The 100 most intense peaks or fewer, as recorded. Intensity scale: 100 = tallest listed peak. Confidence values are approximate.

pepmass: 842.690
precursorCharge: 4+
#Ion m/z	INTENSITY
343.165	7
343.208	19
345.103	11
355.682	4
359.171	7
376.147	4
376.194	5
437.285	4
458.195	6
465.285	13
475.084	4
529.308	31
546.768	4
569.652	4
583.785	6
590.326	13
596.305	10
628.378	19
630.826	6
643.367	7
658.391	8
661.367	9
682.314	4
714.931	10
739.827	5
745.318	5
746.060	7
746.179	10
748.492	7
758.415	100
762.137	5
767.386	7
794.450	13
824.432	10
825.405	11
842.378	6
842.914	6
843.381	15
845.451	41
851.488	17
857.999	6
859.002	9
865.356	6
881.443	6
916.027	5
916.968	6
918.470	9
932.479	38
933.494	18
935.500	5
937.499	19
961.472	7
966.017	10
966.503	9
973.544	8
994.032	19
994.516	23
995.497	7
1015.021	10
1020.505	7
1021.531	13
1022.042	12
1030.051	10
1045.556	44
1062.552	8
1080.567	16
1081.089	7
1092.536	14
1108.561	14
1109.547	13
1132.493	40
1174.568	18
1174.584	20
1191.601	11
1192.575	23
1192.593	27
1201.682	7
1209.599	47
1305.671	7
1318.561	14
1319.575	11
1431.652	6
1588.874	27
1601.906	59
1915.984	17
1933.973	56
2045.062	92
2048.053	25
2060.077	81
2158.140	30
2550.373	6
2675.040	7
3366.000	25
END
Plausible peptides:
#1 IITHPNFNGNTLDNDIM[+15.9949]LIK[+42.0106]LSSPATLNSR	85%
#2 none of these	15%
PTMs: oxidation on M17 and acetylation on K20 | Calculated mass: 3366.7242 Da | Bonds covered: 16 of 29 | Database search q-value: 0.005 | Order not fixed by the main ion series: I1-H4, P5-N8, L12-D13, N14-D15, M17-L18, I19-K20, T26-L27, N28-R30
Ions assigned: 343.165 is internal LDN | 345.103 is internal DND | 359.171 is y3-NH3 | 376.194 is y3 | 465.285 is b4 | 590.326 is y5 | 596.305 is b11-H2O++ | 643.367 is y6-H2O | 661.367 is y6 | 758.415 is y7 | 767.386 is b14-H2O++ | 845.451 is y8 | 851.488 is y15++ | 881.443 is b16-H2O++ | 932.479 is y9 | 937.499 is b8 | 966.017 is y17++ | 994.516 is b9 | 1015.021 is y18-NH3++ | 1020.505 is b18++ | 1045.556 is y10 | 1080.567 is a10 | 1108.561 is b10 | 1191.601 is b11-H2O | 1192.575 is b11-NH3 | 1209.599 is b11 | 1305.671 is b23++ | 1588.874 is y14

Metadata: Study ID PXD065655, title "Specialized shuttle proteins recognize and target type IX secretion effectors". Source organism: Flavobacterium johnsoniae. Sample conditions: strain: CJ1827 (streptomycin-resistant derivative of ATCC 17061); material: cell lysate; medium: Casitone Yeast Extract (CYE); extract: anti-GFP co-immunoprecipitation after DSSO cross-linking. Proteins were digested with trypsin. The instrument used was Q Exactive Plus. Processing: isotope clusters collapsed and converted to charge 1; other peaks left as measured.